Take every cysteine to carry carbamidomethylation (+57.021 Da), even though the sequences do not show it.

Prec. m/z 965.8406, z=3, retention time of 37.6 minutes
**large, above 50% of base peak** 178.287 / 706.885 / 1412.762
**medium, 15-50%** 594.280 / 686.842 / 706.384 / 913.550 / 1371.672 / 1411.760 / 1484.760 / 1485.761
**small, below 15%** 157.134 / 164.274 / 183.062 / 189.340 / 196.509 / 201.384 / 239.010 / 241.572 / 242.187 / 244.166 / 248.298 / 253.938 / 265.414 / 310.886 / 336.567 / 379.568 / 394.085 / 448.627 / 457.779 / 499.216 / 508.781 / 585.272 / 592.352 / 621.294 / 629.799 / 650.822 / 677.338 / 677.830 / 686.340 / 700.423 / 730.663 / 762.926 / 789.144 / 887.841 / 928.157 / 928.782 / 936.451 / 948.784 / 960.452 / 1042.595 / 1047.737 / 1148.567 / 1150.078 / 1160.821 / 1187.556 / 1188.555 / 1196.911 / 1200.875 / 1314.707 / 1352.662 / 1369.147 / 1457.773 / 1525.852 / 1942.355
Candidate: LGNTRPCTTADLALPGSQEPAEVTLRK, 0.90
Modified residues: only the fixed ones
Theoretical neutral mass: 2894.4920 Da
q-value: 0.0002
From protein: Anaerobic glycerol-3-phosphate dehydrogenase subunit A (glpA, P0A9C1)
Protein positions: 373-399
Measured neutral mass: 2894.500 Da
Residues whose order the peaks leave open: L1-D11, G16-Q18, P20-K27
Fragment matches: y13 13C (1412.762), y13++ 13C (706.885), y13 (1411.760), b14 13C (1485.761), y13++ (706.384), b11++ (594.280), b14 (1484.760), y8 (913.550), b13 (1371.672), b12++ (650.822), b13++ (686.340), b11 13C (1188.555), y9 (1042.595), b11 (1187.556), y14++ (762.926), y12 (1314.707), int(PGSQE) (499.216), b13-H2O++ (677.338), b11-H2O++ (585.272), b13-NH3++ (677.830)

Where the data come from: This sample is of Escherichia coli origin. Sample details: fraction: peptide SEC fraction 7. The digestion used trypsin. Instrument: Orbitrap Fusion Lumos (fragmentation by HCD).